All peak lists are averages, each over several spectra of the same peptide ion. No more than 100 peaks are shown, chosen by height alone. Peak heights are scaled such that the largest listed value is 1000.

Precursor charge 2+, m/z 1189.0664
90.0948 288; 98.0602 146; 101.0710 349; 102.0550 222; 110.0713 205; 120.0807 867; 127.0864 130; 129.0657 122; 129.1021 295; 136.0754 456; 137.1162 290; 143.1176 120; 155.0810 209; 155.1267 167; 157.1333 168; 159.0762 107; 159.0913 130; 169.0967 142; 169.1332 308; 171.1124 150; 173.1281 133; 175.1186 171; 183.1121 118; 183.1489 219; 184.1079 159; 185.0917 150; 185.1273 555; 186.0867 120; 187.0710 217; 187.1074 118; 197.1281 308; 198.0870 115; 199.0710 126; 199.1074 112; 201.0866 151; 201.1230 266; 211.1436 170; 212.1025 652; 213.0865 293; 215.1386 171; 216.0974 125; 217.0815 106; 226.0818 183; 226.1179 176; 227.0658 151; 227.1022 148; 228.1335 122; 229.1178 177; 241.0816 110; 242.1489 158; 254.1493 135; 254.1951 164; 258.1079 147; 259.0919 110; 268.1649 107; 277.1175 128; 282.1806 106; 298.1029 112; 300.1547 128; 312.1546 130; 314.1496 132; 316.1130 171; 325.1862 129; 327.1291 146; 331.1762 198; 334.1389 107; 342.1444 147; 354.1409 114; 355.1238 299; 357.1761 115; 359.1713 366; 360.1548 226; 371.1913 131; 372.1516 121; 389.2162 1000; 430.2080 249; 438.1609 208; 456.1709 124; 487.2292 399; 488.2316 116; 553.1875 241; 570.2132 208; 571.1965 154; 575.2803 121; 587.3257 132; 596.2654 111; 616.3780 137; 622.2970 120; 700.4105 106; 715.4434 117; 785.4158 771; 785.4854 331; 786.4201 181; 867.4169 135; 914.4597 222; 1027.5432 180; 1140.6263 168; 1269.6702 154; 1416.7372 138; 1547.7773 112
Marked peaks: 185.1273 (y(1) +R(+10.01)) | 389.2162 (y(3) +GF) | 575.2803 (y(5) +AD) | 785.4158 (y(7) +PI) | 914.4597 (y(8) +E) | 1027.5432 (y(9) +L) | 1140.6263 (y(10) +L) | 1269.6702 (y(11) +E) | 1416.7372 (y(12) +F) | 1547.7773 (y(13) +M) | 372.1516 (b(3) +QDQ) | 226.0818 (b(2)-H2O) | 227.0658 (b(2)-NH3) | 354.1409 (b(3)-H2O) | 355.1238 (b(3)-NH3) | 456.1709 (b(4)-NH3) | 570.2132 (b(5)-H2O) | 571.1965 (b(5)-NH3) | 101.0710 (a(1)) | 216.0974 (a(2)) | 282.1806 (int. PIA) | 300.1547 (int. IAD) | 357.1761 (int. IADG) | 102.0550 (imm(E)) | 120.0807 (imm(F)) | 786.4201 (y(7)+i)
Assignment: QDQTDIEMFELLEPIADGFR(+10.01) (high)
Modifications: a heavy SILAC label on R20
Elemental formula: C98[13C]6H159N21[15N]4O36S
Calculated monoisotopic mass: 2376.1183 Da
Cleavages seen: 11 of 19
Source protein: Catalase-peroxidase (katG, P13029)

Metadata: The sample material stems from Escherichia coli. Precursor fragmentation: HCD.